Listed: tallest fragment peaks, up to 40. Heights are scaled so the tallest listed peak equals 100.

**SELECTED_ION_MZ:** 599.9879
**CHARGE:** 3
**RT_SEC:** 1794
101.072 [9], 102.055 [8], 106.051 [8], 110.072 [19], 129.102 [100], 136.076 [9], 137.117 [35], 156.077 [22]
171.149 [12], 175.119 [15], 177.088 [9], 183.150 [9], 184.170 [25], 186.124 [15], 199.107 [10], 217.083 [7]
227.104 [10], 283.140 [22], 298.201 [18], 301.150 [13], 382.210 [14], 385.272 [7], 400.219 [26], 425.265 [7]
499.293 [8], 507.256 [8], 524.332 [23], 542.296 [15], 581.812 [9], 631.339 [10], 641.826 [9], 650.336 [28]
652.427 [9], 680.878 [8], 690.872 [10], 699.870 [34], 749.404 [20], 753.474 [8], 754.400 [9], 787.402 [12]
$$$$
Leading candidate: DGKVVSETNDTKVLRH [0.99]
Modified residues: none; Molecular formula: C75H128N24O27; Precursor mass error: +2.1 ppm; Protein's organism: Homo sapiens; Neutral mass: 1796.942 Da
Peak labels: y12++ 699.87, y11++ 650.34, b4 400.22, y4 524.33, y1 156.08, b3-H2O 283.14, y13++ 749.40, imm H 110.07, GK internal 186.12, y9++ 542.30, b4-H2O 382.21, b3 301.15, y12-H2O++ 690.87, y11-NH3++ 641.83, y5 652.43, y6 753.47, imm E 102.06, b5 499.29, y3 425.27, SE internal 217.08

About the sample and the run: The sample was obtained from Homo sapiens. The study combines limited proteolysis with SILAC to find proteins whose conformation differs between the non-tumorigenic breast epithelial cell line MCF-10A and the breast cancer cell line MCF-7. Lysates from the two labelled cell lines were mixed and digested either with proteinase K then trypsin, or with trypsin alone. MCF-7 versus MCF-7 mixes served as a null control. Tandem mass spectra were obtained by HCD.